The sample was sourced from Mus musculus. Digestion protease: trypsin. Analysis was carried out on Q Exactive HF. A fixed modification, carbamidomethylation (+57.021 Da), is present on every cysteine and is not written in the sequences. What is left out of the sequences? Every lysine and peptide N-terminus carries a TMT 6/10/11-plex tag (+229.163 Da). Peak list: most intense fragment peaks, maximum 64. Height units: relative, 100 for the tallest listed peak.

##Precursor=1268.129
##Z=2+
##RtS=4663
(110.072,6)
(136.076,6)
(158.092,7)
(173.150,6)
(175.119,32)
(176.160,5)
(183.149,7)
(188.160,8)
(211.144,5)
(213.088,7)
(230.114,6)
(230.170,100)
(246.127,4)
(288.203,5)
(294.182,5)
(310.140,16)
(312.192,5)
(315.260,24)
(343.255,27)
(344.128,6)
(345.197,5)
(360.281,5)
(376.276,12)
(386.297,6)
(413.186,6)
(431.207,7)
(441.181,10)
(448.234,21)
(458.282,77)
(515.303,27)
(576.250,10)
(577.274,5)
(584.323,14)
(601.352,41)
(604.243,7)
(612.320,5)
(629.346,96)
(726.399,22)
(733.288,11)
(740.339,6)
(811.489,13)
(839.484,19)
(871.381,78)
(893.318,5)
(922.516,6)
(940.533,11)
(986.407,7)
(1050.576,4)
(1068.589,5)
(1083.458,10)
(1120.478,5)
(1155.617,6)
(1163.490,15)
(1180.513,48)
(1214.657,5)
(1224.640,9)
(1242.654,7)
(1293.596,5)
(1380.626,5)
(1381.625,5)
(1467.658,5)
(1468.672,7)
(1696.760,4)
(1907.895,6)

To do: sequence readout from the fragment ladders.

Precursor: m/z 1268.129; charge: 2+; neutral mass: 2534.243 Da.

The y-ion series, read from the C-terminus, with a start of 19.018 (water plus a proton):
y1 175.119: +156.101 = R
y2 288.203: +113.084 = L/I
y3 448.234: +160.031 = C(+57.02)
y4 577.274: +129.040 = E
y5 740.339: +163.065 = Y
y6 871.381: +131.042 = M
y7 986.407: +115.026 = D
y8 1083.458: +97.051 = P
y9 1180.513: +97.055 = P
y10 1293.596: +113.083 = L/I
y11 1380.626: +87.030 = S
y12 1467.658: +87.032 = S
y14 1696.760: +229.102 = perhaps Q + T (order unknown)
Mass difference, last y ion to MH+: 838.49 = a stretch of undetermined residues

b ladder, starting at 1.007 for a proton, read from the N-terminus:
b1 343.255: +342.248 = L/I with the terminal +229.16
b2 458.282: +115.027 = D
b3 515.303: +57.021 = G
b4 629.346: +114.043 = N
b5 726.399: +97.053 = P
b6 839.484: +113.085 = L/I
b7 940.533: +101.049 = T
b8 1068.589: +128.056 = Q
b9 1155.617: +87.028 = S
b10 1242.654: +87.037 = S

Answer: the peptide is LDGNPLTQSSLPPDMYECLR, with calculated mass 2534.235 Da. Telling L from I takes more than these masses.

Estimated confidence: 0.99
Annotated peaks: 175.119: y1; 288.203: y2; 448.234: y3; 577.274: y4; 740.339: y5; 871.381: y6; 986.407: y7; 1083.458: y8; 1180.513: y9; 1293.596: y10; 1380.626: y11; 1467.658: y12; 1696.760: y14; 343.255: b1; 458.282: b2; 515.303: b3; 629.346: b4; 726.399: b5; 839.484: b6; 940.533: b7; 1068.589: b8; 1155.617: b9; 1242.654: b10; 158.092: y1-NH3; 431.207: y3-NH3; 1163.490: y9-NH3; 612.320: b4-NH3; 922.516: b7-H2O; 1050.576: b8-H2O; 1224.640: b10-H2O; 315.260: a1; 601.352: a4; 811.489: a6; 1214.657: a10; 183.149: internal PL-CO; 211.144: internal PL; 213.088: internal PD; 230.114: internal TQ; 294.182: internal PLT-H2O; 310.140: internal PPD; 312.192: internal PLT; 344.128: internal PDM; 441.181: internal PPDM; 604.243: internal PPDMY; 733.288: internal PPDMYE; 136.076: Y immonium; 230.170: whole tag; 1381.625: y11 iso1; 1468.672: y12 iso1